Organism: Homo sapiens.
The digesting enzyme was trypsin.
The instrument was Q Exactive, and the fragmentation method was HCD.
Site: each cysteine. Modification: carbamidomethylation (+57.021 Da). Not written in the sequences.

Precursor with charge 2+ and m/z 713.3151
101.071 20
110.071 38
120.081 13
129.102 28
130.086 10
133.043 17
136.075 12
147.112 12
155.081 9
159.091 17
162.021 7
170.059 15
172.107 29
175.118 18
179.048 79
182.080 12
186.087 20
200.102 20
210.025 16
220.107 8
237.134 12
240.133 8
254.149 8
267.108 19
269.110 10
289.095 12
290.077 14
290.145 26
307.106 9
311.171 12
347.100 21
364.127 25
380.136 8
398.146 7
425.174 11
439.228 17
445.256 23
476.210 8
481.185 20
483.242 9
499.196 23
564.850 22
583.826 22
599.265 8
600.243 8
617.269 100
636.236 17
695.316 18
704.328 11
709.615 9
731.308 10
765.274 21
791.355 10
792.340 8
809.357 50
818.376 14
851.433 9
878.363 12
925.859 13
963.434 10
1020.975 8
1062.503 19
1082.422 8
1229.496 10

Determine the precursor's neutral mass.
1424.616 Da, which is the difference m/z − 1.00728 multiplied by 2.

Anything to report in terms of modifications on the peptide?
No, none.

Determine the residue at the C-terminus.
Cysteine, i.e. C.

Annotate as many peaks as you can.
179.048 → y1
307.106 → y2
364.127 → y3
617.269 → y6
731.308 → y7
267.108 → b2
398.146 → b3
499.196 → b4
695.316 → b6
809.357 → b7
963.434 → b9
1062.503 → b10
289.095 → y2-18
290.077 → y2-17
347.100 → y3-17
600.243 → y6-17
380.136 → b3-18
481.185 → b4-18
791.355 → b7-18
155.081 → internal-PG
186.087 → internal-GQ
254.149 → internal-PGV
311.171 → internal-PVN
439.228 → internal-PGVGQ
101.071 → Q immonium
110.071 → H immonium
133.043 → C(cam) immonium

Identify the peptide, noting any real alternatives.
{"HEMTPVNPGVGQC": "high"}

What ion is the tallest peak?
The signal at m/z 617.269 corresponds to y6, namely the last 6 residues (PGVGQC), charge 1+.